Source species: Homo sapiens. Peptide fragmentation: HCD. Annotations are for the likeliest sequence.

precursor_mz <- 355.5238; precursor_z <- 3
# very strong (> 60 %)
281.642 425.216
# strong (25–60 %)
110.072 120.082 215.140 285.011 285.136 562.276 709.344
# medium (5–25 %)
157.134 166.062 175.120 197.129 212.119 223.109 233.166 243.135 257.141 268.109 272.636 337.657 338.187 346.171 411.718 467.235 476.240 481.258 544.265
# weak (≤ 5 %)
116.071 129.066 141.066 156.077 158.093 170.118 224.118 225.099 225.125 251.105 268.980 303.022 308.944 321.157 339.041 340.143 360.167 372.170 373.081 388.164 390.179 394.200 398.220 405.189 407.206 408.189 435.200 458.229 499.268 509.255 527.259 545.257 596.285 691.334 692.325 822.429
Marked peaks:
y1 +R: 175.120
y2 +Y: 338.187
y3 +S: 425.216
y4 +H: 562.276
y4++: 281.642
y5 +F: 709.344
y6 +L: 822.429
y6++: 411.718
y7++ +E: 476.240
b2 +IE: 243.135
y1-NH3: 158.093
y2-NH3: 321.157
y3-H2O: 407.206
y3-NH3: 408.189
y4-H2O: 544.265
y4-H2O++: 272.636
y5-H2O: 691.334
y5-NH3: 692.325
y5-H2O++: 346.171
y7-H2O++: 467.235
b2-H2O: 225.125
a2: 215.140
int SY-CO: 223.109
int HS: 225.099
int SY: 251.105
int FH-CO: 257.141
int FH: 285.136
int FHS: 372.170
int HSY: 388.164
int LFH: 398.220
imm H: 110.072
imm F: 120.082
Candidates: {"IELFHSYR": 0.99}
PTMs: none | Formula: C50H73N13O13 | Theoretical neutral mass: 1063.5451 Da | Precursor mass error: +4.2 ppm | Cleavages seen: 7 of 7 | Source protein: Tyrosine-protein phosphatase non-receptor type 9 (PTPN9, P43378) | Taxon: Homo sapiens | Precursor neutral mass: 1063.550 Da